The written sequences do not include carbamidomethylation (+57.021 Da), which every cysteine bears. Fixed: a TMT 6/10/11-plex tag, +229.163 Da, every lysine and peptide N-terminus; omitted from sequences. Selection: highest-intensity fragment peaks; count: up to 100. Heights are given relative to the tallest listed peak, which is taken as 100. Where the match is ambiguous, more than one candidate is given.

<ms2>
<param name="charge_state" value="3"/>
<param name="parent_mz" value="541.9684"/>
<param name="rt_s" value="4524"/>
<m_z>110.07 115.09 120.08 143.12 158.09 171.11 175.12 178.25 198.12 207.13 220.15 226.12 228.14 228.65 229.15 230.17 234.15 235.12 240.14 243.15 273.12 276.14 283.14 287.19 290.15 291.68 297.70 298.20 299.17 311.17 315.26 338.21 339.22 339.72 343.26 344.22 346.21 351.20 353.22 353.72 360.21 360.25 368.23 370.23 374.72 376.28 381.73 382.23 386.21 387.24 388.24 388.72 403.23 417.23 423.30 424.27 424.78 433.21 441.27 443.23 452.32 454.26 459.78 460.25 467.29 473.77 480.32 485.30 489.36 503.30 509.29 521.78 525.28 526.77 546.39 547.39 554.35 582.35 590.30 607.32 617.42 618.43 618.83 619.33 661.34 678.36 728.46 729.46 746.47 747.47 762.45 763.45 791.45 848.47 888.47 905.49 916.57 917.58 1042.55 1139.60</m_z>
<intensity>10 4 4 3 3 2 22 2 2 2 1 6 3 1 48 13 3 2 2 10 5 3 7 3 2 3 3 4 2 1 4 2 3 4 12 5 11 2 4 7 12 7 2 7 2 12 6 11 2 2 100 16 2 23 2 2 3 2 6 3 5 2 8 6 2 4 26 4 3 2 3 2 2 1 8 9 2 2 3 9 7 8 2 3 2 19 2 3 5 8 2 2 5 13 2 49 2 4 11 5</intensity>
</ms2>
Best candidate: GTPPHGGIAFGLDR
Posterior probability: 99%
Other contenders: n/a
Modifications: only the fixed ones; Formula: C70[13C]4H115N20[15N]O20; Calculated mass: 1622.8732 Da; Mass error: +6.3 ppm; Intensity explained: 56%; Bond coverage: 13 of 13; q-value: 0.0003; Protein match: Aspartate--tRNA(Asp/Asn) ligase (aspS, B8FQR6); Location: 525-538; Organism: Desulfitobacterium hafniense; Observed mass: 1622.883 Da
What each peak is:
ion	m/z
immonium H	110.07
immonium F	120.08
internal GI-CO	143.12
y1-NH3	158.09
internal GI	171.11
y1	175.12
internal PH-CO	207.13
internal GGI	228.14
whole tag	230.17
internal PH	235.12
y2-NH3	273.12
internal AFG	276.14
b1	287.19
y2	290.15
internal GGIA	299.17
b5-H2O(2+)	351.20
b5(2+)	360.21
a2	360.25
b2-H2O	370.23
y3-NH3	386.21
b2	388.24
b6(2+)	388.72
y3	403.23
b7(2+)	417.23
internal FGLD	433.21
y4-NH3	443.23
y4	460.25
b3-H2O	467.29
b8(2+)	473.77
b3	485.30
b9(2+)	509.29
y10(2+)	521.78
a4	554.35
b4	582.35
y5-NH3	590.30
y5	607.32
y12(2+)	618.83
y6-NH3	661.34
y6	678.36
y7	791.45
y8	848.47
y9-NH3	888.47
y9	905.49
y10	1042.55
y11	1139.60

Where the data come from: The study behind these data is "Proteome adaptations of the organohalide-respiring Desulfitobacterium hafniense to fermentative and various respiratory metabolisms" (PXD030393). The sample originates from Desulfitobacterium hafniense DCB-2. The sample: strain: DCB-2; material: cells; extract: OFF-Gel peptide fraction; fraction: 09. The digesting enzyme was trypsin. MS2 spectra: HCD, acquired on Orbitrap Fusion Lumos.